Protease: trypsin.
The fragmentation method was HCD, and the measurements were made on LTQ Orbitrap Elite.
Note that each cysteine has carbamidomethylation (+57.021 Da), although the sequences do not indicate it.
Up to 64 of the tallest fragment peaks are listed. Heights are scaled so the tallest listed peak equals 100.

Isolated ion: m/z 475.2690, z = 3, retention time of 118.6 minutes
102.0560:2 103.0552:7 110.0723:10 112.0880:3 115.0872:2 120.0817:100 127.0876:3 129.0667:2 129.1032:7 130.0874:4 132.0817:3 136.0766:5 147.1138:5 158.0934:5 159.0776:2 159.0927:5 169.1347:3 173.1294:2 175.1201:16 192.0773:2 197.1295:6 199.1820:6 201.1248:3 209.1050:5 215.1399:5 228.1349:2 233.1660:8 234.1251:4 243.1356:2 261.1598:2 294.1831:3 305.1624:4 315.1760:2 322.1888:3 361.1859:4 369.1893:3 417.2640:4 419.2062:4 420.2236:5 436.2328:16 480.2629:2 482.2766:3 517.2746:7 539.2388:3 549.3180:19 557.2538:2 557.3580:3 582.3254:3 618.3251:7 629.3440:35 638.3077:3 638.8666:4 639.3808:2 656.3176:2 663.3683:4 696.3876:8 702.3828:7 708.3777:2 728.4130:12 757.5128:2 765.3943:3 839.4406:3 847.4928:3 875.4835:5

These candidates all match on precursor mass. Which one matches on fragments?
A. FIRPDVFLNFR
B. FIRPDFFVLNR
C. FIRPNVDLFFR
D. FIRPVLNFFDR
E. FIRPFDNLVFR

FIRPDVFLNFR, candidate A.

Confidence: very strong
What each peak is:
* 112.09 = immonium R-NH3
* 120.08 = immonium F
* 158.09 = y1-NH3
* 175.12 = y1
* 228.13 = internal LN
* 233.17 = a2
* 261.16 = b2
* 305.16 = y2-NH3
* 315.18 = b5 2+
* 322.19 = y2
* 369.19 = internal RPD
* 417.26 = b3
* 419.21 = y3-NH3
* 436.23 = y3
* 482.28 = internal IRPD
* 549.32 = y4
* 582.33 = y9 2+
* 629.34 = b5
* 638.87 = y10 2+
* 696.39 = y5
* 728.41 = b6
* 847.49 = a7
* 875.48 = b7